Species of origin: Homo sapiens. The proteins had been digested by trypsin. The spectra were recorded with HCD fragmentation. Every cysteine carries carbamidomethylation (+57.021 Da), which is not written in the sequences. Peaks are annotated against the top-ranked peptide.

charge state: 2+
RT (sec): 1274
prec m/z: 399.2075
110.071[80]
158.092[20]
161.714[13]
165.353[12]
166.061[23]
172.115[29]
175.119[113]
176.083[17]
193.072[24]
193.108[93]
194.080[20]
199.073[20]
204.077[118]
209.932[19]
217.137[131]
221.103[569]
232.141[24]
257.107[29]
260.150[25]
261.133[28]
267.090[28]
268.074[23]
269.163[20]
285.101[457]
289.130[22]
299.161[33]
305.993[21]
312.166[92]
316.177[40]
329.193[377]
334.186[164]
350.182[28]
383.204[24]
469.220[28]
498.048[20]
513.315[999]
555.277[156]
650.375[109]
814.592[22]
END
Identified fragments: {"y(1)": 175.119, "y(2)": 232.141, "y(3)": 329.193, "y(5)": 513.315, "y(6)": 650.375, "b(2)": 285.101, "b(4)": 469.220, "y(1)-NH3": 158.092, "y(3)-NH3": 312.166, "y(4)-NH3": 383.204, "b(2)-CH4SO": 221.103, "b(2)-H2O": 267.090, "b(3)-CH4SO": 334.186, "a(2)": 257.107, "imm. H": 110.071}
First choice: M(ox)HLAPGR, confident, 99%
Mods: oxidation on M1 | Molecular formula: C33H56N12O9S | Precursor error: -1.2 ppm | Matched intensity: 77% | Source protein: Sodium- and chloride-dependent glycine transporter 2 (SLC6A5, Q9Y345) | Position in protein: 737-743 | Protein's organism: Homo sapiens | Stretches of unproven order: L3-A4